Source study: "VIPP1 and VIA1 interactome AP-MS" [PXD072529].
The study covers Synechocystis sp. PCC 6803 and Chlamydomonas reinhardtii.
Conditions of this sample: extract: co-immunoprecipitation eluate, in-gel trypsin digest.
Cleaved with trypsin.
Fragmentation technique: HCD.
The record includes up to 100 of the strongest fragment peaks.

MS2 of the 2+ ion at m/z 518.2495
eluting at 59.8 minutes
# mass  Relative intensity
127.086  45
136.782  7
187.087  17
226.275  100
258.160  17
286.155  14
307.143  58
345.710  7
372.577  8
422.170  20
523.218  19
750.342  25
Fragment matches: 307.143 = y(2) +C(cam)K, 422.170 = y(3) +N(deam), 523.218 = y(4) +T, 750.342 = y(6) +NL, 286.155 = b(2) +VW, 258.160 = a(2)
ID: VWNLTN(deam)C(cam)K
ID confidence: secure
Alternative assignments: -
Chemical formula: C45H70N12O14S
Calculated monoisotopic mass: 1034.4855 Da
Share of listed intensity explained: 45%
Cleavages seen: 4 of 7
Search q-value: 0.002